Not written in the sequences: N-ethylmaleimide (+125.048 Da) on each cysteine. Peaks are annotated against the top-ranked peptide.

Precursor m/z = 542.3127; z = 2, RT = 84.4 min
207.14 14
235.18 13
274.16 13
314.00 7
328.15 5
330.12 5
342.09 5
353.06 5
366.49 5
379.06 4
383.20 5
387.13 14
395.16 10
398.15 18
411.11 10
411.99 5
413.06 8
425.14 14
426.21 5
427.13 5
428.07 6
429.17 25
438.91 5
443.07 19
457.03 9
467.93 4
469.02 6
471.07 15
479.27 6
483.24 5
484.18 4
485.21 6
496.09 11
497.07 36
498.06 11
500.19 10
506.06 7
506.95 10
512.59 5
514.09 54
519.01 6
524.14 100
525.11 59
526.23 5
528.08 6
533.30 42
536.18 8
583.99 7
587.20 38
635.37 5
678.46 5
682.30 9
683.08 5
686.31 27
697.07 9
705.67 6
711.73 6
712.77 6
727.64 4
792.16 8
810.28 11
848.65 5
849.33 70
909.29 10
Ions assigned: y7 849.33, prec-H2O++ 533.30, y5 587.20, b4 497.07, y6 686.31, b3 398.15, y7++ 425.14, y3 387.13, y2 274.16, b7 810.28, b4 isotope 498.06, b8 909.29, y4 500.19, b6 697.07, y4-NH3 483.24
Top hit: SFYVSLLVR
Probability correct: 99%
Calculated mass: 1082.6124 Da; Bonds covered: 7 of 8; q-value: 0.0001; Precursor neutral mass: 1082.611 Da

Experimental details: Digestion was done with trypsin. The peptide ions were fragmented by CID; the mass spectrometer was Orbitrap Fusion Lumos. Fragment masses are of low resolution, good to about 0.5 m/z.